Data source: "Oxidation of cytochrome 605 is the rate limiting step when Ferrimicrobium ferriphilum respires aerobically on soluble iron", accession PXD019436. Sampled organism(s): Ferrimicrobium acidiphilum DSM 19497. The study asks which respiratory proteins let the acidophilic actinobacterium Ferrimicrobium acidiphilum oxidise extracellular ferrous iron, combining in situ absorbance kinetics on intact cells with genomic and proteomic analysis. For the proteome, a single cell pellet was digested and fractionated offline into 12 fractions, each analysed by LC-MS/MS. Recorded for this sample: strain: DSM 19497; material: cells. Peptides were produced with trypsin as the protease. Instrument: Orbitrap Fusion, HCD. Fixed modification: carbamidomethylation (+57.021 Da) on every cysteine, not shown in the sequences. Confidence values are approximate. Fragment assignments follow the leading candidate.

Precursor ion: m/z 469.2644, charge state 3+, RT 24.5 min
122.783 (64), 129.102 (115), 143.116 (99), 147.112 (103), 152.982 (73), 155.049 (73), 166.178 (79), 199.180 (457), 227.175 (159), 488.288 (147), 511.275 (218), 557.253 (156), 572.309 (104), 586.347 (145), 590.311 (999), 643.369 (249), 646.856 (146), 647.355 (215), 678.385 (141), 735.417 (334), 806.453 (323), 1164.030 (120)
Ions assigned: 147.112 (y1 +K); 678.385 (y5); 735.417 (y6 +G); 806.453 (y7 +A); 511.275 (y9(2+) +SQ); 590.311 (y11(2+) +SA); 646.856 (y12(2+) +I); 227.175 (b2 +II); 129.102 (y1-18); 199.180 (a2); 647.355 (y12(2+) 13C)
Peptide call: IISASQAGFIDRK
Confidence: near certain
Elemental formula: C62H104N18O19
Calculated mass: 1404.7725 Da
Explained intensity: 71%
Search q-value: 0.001
Measured neutral mass: 1404.771 Da
Residues the ladder does not order: S3-A4, S5-Q6, F9-R12